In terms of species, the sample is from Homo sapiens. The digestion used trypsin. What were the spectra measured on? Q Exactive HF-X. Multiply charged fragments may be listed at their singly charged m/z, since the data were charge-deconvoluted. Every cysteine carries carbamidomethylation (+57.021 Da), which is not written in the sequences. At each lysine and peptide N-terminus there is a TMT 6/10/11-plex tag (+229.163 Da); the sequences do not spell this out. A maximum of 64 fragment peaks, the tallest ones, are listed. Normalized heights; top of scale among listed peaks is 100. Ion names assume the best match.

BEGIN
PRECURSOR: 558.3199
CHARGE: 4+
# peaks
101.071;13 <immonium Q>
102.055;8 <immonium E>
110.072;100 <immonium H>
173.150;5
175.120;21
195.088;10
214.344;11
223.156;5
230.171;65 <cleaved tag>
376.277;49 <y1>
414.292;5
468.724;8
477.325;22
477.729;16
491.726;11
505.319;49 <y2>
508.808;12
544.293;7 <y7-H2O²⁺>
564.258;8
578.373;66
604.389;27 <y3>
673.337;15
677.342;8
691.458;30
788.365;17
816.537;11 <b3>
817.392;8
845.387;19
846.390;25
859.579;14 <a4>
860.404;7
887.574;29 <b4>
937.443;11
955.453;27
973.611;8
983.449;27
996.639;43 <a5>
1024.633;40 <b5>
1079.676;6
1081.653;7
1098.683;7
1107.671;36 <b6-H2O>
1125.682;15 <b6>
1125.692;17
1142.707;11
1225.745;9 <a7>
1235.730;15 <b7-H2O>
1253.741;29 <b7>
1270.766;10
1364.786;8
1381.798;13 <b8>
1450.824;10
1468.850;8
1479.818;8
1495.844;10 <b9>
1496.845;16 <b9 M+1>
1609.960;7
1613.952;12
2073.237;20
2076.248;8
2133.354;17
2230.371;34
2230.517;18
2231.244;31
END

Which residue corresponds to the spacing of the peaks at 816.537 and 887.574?
Gap 71.037: alanine (A), residue mass 71.037.

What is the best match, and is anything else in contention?
KTQAHTQQNMVEK, probability 99%

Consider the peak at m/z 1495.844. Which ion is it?
m/z 1495.844: b9, the first 9 residues (KTQAHTQQN), charge 1+.

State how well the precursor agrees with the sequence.
Since the calculated m/z is 558.3200, the error works out to -0.1 ppm.

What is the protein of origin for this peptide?
NEDD4-binding protein 1 (N4BP1, O75113), residues 429 to 441.